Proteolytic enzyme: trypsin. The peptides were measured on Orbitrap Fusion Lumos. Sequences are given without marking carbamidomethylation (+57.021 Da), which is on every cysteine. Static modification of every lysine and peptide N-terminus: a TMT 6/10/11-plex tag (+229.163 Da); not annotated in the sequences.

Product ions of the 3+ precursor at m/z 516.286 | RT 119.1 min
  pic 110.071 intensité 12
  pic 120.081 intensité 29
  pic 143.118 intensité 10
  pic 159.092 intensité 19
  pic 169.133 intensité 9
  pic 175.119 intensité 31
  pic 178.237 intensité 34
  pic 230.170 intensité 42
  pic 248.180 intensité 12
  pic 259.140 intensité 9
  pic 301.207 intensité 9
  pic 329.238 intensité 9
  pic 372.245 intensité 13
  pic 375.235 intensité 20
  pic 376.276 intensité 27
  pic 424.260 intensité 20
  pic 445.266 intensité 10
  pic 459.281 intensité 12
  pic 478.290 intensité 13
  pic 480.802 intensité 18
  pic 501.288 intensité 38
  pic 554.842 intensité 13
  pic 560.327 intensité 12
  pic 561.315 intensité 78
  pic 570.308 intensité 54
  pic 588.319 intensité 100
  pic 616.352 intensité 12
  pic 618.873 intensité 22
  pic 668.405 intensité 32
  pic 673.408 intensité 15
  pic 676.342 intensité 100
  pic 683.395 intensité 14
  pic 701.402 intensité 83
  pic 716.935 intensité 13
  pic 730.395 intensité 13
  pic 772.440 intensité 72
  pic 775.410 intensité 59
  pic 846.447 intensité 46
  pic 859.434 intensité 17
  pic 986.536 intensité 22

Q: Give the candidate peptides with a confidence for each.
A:
* AAESLAVDWVTR (99%)

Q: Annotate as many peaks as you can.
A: W immonium = 159.092, y(1) = 175.119, intact tag = 230.170, y(2)-NH3 = 259.140, b(1) = 301.207, b(2) = 372.245, y(3) = 375.235, b(3) = 501.288, a(4) = 560.327, y(4) = 561.315, b(4)-H2O = 570.308, b(4) = 588.319, a(5) = 673.408, y(5) = 676.342, b(5)-H2O = 683.395, b(5) = 701.402, b(6) = 772.440, y(6) = 775.410, y(7) = 846.447, b(8) = 986.536